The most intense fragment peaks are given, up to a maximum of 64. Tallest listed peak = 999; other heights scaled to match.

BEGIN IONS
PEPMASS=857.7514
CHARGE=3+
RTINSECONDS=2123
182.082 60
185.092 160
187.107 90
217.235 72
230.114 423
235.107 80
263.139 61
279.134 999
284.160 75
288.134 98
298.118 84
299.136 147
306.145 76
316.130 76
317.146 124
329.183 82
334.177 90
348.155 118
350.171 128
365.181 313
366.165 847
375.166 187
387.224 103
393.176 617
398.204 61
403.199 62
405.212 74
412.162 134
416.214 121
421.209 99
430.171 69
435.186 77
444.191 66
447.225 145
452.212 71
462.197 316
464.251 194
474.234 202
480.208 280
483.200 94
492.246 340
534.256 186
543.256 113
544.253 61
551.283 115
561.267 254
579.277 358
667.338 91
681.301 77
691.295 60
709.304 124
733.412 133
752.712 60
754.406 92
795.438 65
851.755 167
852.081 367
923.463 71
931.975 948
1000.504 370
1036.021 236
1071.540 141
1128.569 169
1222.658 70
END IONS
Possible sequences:
- EWNAAHPEEERPANEYVVKRF | very likely
Modified residues: none; Elemental formula: C115H167N33O35; Monoisotopic mass: 2570.2302 Da; Error: +0.8 ppm; Share of listed intensity explained: 29%; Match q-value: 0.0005; From protein: Uncharacterized protein (HERILL_LOCUS13176, A0A7R8YZ13); Location: 112-132; Taxon: Hermetia illucens; Order not shown by the fragments: E1-W2, P7-E9, E10-R11, P12-F21
Peak identities:
a_2	288.134
b_2-H2O	298.118
b_2	316.130
b_3-H2O	412.162
b_3	430.171
b_4-H2O	483.200
b_6-H2O	691.295
b_6	709.304
y_19(3+)	752.712
y_12(2+)	754.406
precursor-H2O(3+)	851.755
precursor-NH3(3+)	852.081
y_15-NH3(2+)	923.463
y_15(2+)	931.975
y_16(2+)	1000.504
y_17(2+)	1036.021
y_18(2+)	1071.540
y_19(2+)	1128.569
y_10	1222.658

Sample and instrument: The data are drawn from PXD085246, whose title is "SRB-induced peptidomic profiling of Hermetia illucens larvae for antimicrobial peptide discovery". The sample under study is from Hermetia illucens. A protease was not used on the sample before the peptides were measured. MS instrument: Q Exactive HF-X | fragmentation: HCD.